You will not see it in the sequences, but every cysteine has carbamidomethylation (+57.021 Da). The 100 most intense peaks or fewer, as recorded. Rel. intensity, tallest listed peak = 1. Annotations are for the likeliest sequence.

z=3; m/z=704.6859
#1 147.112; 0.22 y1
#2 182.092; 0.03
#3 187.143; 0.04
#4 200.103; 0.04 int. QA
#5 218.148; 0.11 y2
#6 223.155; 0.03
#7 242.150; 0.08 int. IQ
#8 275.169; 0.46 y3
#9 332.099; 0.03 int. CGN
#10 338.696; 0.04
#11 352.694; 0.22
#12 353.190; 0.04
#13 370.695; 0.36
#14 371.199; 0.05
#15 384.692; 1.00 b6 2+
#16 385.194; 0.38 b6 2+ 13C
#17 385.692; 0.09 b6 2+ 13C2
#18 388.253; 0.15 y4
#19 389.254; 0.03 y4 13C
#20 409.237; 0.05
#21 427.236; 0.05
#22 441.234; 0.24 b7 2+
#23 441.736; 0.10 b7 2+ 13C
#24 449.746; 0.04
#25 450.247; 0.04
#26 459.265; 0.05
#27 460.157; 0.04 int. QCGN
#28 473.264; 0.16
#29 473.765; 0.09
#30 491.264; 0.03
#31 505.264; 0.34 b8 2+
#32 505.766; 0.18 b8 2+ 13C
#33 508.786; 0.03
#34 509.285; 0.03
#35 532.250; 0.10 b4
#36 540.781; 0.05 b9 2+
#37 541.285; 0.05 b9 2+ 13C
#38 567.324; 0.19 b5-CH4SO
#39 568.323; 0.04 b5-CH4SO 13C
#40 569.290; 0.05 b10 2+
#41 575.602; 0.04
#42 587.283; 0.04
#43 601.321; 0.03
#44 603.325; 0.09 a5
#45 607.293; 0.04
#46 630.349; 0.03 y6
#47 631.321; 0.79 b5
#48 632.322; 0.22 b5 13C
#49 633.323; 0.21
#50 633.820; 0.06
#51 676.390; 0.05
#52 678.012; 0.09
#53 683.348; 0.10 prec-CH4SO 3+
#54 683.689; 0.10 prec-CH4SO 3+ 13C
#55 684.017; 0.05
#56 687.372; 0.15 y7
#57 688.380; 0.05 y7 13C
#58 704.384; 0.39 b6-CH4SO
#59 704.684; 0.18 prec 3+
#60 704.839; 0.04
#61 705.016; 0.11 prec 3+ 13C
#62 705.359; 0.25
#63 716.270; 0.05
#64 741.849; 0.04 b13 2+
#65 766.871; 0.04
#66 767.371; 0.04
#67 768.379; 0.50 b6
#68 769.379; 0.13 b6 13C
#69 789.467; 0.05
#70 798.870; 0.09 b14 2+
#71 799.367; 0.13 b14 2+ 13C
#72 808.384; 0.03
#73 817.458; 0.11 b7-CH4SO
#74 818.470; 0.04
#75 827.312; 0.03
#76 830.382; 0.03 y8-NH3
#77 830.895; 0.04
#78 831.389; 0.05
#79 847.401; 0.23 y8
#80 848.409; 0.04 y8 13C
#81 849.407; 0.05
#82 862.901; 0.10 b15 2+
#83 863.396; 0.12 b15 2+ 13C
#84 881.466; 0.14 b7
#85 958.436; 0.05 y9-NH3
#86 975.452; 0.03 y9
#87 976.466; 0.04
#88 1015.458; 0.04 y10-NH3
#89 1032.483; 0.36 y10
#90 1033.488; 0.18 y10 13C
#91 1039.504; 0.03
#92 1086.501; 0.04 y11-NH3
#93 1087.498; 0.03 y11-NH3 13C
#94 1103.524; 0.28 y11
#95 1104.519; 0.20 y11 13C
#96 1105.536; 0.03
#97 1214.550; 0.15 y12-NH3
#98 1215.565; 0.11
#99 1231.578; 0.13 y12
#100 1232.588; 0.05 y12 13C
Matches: {"M[+15.9949]REVVHIQAGQCGNQIGAK": 0.99}
Mods: oxidation on M1; Chemical formula: C86H146N30O28S2; Monoisotopic mass: 2111.0364 Da; Precursor mass error: -0.3 ppm; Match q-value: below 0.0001; Stretches of unproven order: M1-V4

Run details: The sample analysed here came from Phaeodactylum tricornutum. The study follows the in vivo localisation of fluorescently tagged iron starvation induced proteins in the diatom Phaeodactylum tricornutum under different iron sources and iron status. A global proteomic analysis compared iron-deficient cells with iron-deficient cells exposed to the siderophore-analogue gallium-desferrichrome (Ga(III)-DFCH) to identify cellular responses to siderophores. The sample: material: cells. The digestion used trypsin. The spectra were recorded on Q Exactive Plus.